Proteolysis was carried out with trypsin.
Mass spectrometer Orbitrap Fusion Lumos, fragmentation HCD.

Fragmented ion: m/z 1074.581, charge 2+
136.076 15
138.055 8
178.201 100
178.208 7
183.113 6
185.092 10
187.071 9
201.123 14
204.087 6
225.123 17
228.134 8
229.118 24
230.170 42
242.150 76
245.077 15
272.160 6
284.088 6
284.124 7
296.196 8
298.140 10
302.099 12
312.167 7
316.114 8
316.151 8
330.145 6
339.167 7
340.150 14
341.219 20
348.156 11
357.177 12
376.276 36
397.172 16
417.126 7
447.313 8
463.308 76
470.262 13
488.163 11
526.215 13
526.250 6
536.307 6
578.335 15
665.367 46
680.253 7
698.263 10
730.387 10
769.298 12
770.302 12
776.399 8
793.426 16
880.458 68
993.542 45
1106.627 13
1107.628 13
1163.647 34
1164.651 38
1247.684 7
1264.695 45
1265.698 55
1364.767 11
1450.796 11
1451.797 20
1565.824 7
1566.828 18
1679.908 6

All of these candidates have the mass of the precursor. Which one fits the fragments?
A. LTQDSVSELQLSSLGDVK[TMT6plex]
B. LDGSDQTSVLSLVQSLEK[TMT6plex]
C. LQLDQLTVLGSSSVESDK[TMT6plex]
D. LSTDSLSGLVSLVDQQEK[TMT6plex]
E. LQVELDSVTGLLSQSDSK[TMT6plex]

E.

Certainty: confident
Labelled peaks:
mz,ion
183.113,internal VT-H2O
201.123,internal VT
225.123,b2-NH3
228.134,internal QV
229.118,internal VE
230.170,intact tag
242.150,b2
272.160,internal TGL
298.140,internal LDS-H2O
316.151,internal LDS
339.167,internal QVE-H2O
341.219,b3
357.177,internal QVE
376.276,y1
463.308,y2
470.262,b4
578.335,y3
665.367,y4
776.399,y5-NH3
793.426,y5
880.458,y6
993.542,y7
1106.627,y8
1107.628,y8 M+1
1163.647,y9
1164.651,y9 M+1
1264.695,y10
1265.698,y10 M+1
1450.796,y12
1565.824,y13